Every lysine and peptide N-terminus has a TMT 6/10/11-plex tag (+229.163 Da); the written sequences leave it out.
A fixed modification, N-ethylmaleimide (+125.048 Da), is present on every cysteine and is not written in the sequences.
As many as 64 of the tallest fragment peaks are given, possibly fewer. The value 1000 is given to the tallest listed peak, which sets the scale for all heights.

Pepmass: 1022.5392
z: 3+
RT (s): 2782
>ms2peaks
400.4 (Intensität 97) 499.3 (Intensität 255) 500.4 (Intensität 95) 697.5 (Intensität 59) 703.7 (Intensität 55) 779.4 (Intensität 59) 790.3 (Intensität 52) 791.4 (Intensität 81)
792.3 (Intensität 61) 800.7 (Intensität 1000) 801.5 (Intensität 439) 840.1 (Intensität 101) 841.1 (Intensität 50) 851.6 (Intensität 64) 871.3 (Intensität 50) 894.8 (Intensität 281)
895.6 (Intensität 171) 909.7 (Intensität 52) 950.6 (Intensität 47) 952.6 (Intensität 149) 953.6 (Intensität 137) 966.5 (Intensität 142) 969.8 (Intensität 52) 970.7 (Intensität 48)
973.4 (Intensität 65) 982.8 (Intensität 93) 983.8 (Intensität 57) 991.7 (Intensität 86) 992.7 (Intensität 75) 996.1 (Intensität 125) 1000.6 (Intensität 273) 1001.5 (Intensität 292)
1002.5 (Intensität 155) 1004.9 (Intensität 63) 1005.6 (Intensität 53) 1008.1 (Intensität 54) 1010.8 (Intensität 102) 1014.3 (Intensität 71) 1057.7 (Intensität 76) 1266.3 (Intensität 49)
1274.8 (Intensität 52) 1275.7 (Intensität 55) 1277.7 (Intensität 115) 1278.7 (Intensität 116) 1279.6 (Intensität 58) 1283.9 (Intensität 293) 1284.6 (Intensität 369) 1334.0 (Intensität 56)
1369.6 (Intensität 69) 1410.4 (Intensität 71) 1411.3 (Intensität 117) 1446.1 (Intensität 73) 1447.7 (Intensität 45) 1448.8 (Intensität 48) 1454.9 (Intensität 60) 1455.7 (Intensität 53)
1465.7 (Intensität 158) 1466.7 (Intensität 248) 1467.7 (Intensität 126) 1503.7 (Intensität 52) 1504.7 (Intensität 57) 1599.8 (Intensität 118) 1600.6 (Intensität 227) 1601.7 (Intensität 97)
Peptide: VAVPTGPTPLDSTPPGGGPHPLTGQEEAR via the M+1 peak (moderate, 65%); or VAVPTGPTPLDSTPPGGGPHPLTGQ[+0.9840]EEAR (very low, 15%)
Labelled peaks (best match): 790.3 -> y7; 1000.6 -> y9; 1599.8 -> y16; 800.7 -> y16^2; 894.8 -> y18^2; 1283.9 -> y26^2; 400.4 -> b2; 499.3 -> b3; 697.5 -> b5; 851.6 -> b7; 952.6 -> b8; 1277.7 -> b11; 1465.7 -> b13; 1410.4 -> b27^2; 791.4 -> y16-H2O^2; 1447.7 -> b13-H2O; 500.4 -> b3 iso1; 1278.7 -> b11 iso1

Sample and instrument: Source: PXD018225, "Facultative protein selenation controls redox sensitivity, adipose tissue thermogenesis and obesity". Sample source (organism): Mus musculus. Proteins were digested with trypsin. Instrument: LTQ Orbitrap Velos, CID. Fragments were measured at unit resolution, so match them within 0.5 m/z.